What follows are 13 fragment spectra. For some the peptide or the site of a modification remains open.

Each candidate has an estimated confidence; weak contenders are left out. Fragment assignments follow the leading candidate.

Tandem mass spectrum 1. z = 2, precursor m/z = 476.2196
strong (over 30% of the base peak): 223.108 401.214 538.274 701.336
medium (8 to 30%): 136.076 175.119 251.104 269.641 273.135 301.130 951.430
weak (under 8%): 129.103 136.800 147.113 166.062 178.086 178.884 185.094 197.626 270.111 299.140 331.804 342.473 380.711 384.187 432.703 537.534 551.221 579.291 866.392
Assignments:
175.119 y1
401.214 y3
538.274 y4
269.641 y4^2+
701.336 y5
432.703 y6^2+
251.104 b2
551.221 b4
384.187 y3-NH3
223.108 a2
951.430 precursor
273.135 internal YH-CO
301.130 internal YH
136.076 immonium Y
Proposed sequence: SYYHPER, probability 0.99
Matched intensity: 93%
Order not fixed by the main ion series: P5-E6

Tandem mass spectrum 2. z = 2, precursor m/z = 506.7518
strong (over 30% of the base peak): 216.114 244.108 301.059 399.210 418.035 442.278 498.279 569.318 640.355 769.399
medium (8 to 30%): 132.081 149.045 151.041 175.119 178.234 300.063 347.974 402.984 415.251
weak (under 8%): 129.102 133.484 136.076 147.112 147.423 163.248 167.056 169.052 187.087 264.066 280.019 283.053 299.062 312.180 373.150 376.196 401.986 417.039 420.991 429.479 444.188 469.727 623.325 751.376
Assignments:
175.119 y1
312.180 y2
399.210 y3
498.279 y4
569.318 y5
640.355 y6
769.399 y7
244.108 b2
373.150 b3
444.188 b4
623.325 y6-NH3
376.196 y7-H2O^2+
469.727 y8-NH3^2+
216.114 a2
Proposed sequence: GWEAAVSHR, probability 0.99
Matched intensity: 55%
Order not fixed by the main ion series: G1-W2

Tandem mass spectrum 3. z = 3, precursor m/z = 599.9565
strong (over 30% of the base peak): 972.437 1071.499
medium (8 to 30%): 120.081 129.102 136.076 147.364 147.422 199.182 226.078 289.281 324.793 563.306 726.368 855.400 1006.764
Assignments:
563.306 y5
726.368 y6
855.400 y7
129.102 y1-H2O
120.081 immonium F
136.076 immonium Y
Proposed sequence: TKEPEPNFEYSTLDK, probability 0.60

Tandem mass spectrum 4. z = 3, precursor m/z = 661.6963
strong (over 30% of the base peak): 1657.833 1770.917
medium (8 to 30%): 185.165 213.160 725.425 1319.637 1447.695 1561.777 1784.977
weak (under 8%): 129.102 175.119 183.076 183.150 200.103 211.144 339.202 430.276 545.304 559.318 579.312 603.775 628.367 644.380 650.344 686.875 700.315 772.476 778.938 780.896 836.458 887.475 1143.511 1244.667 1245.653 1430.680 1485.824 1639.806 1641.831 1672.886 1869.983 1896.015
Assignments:
175.119 y1
430.276 y4
559.318 y5
603.775 y10^2+
1319.637 y11
1447.695 y12
780.896 y13^2+
1657.833 y14
1770.917 y15
1869.983 y16
213.160 b2
1430.680 y12-NH3
185.165 a2
183.150 internal LP-CO
211.144 internal LP
339.202 internal PLQ
Proposed sequence: IVLPLQLSC(cam)ERDEALAR, probability 0.99
Matched intensity: 69%
Order not fixed by the main ion series: S8-D12, A14-A16

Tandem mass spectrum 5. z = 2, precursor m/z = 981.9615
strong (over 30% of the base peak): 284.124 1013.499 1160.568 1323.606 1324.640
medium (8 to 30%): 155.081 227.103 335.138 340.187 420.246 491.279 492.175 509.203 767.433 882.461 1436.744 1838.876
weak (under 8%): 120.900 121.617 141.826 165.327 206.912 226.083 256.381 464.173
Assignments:
420.246 y4
491.279 y5
767.433 y7
882.461 y8
1013.499 y9
1160.568 y10
226.083 b2-H2O
509.203 b5-H2O
155.081 internal GP
227.103 internal PE
284.124 internal GPE
340.187 internal PEL
Proposed sequence: ENGPELYFMDYLASSVK, probability 0.90
Matched intensity: 63%
Order not fixed by the main ion series: E1-Y7, Y11-L12, S14-K17

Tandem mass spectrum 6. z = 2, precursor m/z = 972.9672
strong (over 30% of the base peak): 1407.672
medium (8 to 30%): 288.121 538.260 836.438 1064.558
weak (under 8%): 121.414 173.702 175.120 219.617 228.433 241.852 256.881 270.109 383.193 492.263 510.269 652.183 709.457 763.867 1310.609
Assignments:
175.120 y1
836.438 y6
1064.558 y8
1310.609 y10
1407.672 y11
288.121 b3
538.260 b5
763.867 y12-H2O^2+
270.109 b3-H2O
383.193 b4-H2O
510.269 a5
Proposed sequence: DATLHPMDIDAYWLQR, probability 0.90
Matched intensity: 91%
Order not fixed by the main ion series: D1-T3, L4-H5, M7-D8, I9-D10, A11-Q15

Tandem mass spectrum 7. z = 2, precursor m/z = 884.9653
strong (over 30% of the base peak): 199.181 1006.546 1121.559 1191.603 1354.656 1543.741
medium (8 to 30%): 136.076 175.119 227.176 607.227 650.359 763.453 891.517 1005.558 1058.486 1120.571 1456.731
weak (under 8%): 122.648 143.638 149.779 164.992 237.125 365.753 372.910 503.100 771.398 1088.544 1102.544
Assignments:
175.119 y1
650.359 y5
763.453 y6
891.517 y8
1005.558 y9
1120.571 y10
1191.603 y11
1354.656 y12
227.176 b2
1102.544 b11-NH3
199.181 a2
136.076 immonium Y
Proposed sequence: ILSTYADNGAINYVVR, probability 0.99
Matched intensity: 57%
Order not fixed by the main ion series: S3-T4, G9-A10, N12-V15

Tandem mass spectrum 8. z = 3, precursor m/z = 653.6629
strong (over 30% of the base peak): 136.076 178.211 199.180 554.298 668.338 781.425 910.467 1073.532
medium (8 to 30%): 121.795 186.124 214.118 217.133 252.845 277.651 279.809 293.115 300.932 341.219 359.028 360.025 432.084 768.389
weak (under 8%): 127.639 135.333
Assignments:
554.298 y4
277.651 y4^2+
668.338 y5
781.425 y6
910.467 y7
1073.532 y8
341.219 b3
199.180 a2
186.124 internal NV-CO
214.118 internal NV
293.115 internal EY
136.076 immonium Y
Proposed sequence: LINVSETEYEINPFYK, probability 0.90
Matched intensity: 75%
Order not fixed by the main ion series: L1-N3, V4-E8, P13-K16

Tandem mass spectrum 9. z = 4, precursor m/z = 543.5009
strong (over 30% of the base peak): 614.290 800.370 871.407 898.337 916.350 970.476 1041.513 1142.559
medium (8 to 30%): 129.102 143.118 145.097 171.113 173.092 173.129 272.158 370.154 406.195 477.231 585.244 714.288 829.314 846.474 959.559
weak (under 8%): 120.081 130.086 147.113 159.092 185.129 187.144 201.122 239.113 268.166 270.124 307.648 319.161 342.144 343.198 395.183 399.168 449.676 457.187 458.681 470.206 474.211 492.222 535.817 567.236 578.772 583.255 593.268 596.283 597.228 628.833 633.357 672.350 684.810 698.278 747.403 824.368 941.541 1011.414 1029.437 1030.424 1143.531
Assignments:
147.113 y1
319.161 y3
406.195 y4
477.231 y5
614.290 y6
307.648 y6^2+
800.370 y7
871.407 y8
970.476 y9
1041.513 y10
1142.559 y11
370.154 b3
457.187 b4
585.244 b5
714.288 b6
829.314 b7
916.350 b8
458.681 b8^2+
1029.437 b9
129.102 y1-H2O
130.086 y1-NH3
596.283 y6-H2O
567.236 b5-H2O
898.337 b8-H2O
449.676 b8-H2O^2+
1011.414 b9-H2O
143.118 internal AV-CO
145.097 internal TA-CO
171.113 internal AV
173.092 internal TA
173.129 internal SL-CO
201.122 internal SL
239.113 internal TH
272.158 internal TAV
343.198 internal TAVA
395.183 internal AWH
159.092 immonium W
Proposed sequence: MTHSQEDSLTAVAWHASGDK, probability 0.99
Matched intensity: 87%
Order not fixed by the main ion series: M1-H3, G18-D19

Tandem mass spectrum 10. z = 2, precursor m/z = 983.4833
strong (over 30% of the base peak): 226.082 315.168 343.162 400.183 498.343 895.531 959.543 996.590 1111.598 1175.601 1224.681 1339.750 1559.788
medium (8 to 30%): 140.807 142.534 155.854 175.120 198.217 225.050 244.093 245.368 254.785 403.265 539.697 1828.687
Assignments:
175.120 y1
498.343 y4
959.543 y9
1175.601 y11
244.093 b2
343.162 b3
400.183 b4
996.590 y10-CH4SO
226.082 b2-H2O
315.168 a3
Proposed sequence: (ac)-SNVGYDLDTSGGLM(ox)PLIR, probability 0.90
Matched intensity: 53%
Order not fixed by the main ion series: S1-N2, Y5-L7, D8-T9, S10-M14, P15-I17

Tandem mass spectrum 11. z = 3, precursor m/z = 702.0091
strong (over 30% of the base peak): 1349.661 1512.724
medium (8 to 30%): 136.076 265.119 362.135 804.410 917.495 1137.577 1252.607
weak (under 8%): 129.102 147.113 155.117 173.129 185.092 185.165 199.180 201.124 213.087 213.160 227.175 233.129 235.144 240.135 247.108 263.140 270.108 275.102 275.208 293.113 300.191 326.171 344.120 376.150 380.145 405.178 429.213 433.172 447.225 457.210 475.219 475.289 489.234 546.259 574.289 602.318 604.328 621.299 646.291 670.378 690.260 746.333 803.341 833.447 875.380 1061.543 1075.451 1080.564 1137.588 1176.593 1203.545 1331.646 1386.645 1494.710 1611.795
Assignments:
147.113 y1
275.208 y2
475.289 y4
604.328 y5
804.410 y7
917.495 y8
1080.564 y9
1137.577 y10
1252.607 y11
1349.661 y12
1512.724 y13
1611.795 y14
293.113 b2
380.145 b3
129.102 y1-H2O
1331.646 y12-H2O
1494.710 y13-H2O
275.102 b2-H2O
362.135 b3-H2O
475.219 b4-H2O
574.289 b5-H2O
265.119 a2
173.129 internal SI-CO
185.092 internal PD-CO
185.165 internal IV-CO
201.124 internal SI
213.087 internal PD
213.160 internal IV
235.144 internal VY-CO
263.140 internal VY
270.108 internal PDG
300.191 internal SIV
376.150 internal YPD
433.172 internal YPDG
546.259 internal PDGYL
136.076 immonium Y
Proposed sequence: EYSIVYPDGYLEAEAEKK, probability 0.99
Matched intensity: 79%
Order not fixed by the main ion series: E1-Y2, E12-A13, A15-E16

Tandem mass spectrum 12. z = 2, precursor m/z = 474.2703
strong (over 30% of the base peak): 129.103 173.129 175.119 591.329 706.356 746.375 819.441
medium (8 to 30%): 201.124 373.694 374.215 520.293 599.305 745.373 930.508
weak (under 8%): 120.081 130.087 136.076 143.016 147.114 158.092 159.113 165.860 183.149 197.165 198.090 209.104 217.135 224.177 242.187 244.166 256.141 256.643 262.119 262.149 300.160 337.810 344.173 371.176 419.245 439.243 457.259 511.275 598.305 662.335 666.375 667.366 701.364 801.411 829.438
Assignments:
175.119 y1
419.245 y3
520.293 y4
591.329 y5
706.356 y6
819.441 y7
242.187 b2
158.092 y1-NH3
224.177 b2-H2O
256.643 b5-NH3^2+
Proposed sequence: KLDATIMR, probability 0.99
Matched intensity: 47%
Order not fixed by the main ion series: I6-M7

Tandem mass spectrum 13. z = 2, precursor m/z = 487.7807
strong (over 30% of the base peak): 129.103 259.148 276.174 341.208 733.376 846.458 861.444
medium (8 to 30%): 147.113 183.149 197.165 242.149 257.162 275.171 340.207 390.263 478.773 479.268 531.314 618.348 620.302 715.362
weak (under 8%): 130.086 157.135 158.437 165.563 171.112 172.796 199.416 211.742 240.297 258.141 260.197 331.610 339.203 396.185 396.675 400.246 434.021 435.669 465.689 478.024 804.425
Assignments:
147.113 y1
260.197 y2
531.314 y5
618.348 y6
733.376 y7
846.458 y8
715.362 b7
129.103 y1-H2O
130.086 y1-NH3
339.203 b3-H2O
478.773 precursor-H2O^2+
479.268 precursor-NH3^2+
Proposed sequence: KLDSPSSLK, probability 0.99
Matched intensity: 49%
Order not fixed by the main ion series: P5-S7

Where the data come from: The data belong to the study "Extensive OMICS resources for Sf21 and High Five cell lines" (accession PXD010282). Organisms in this study: Spodoptera frugiperda and Trichoplusia ni. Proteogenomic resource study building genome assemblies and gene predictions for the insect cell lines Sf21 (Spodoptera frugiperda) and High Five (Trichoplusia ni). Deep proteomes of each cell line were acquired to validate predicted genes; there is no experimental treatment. Proteins were digested with trypsin. Peaks come from MaxQuant's processed lists, in which most multiply charged fragments are given as 1+.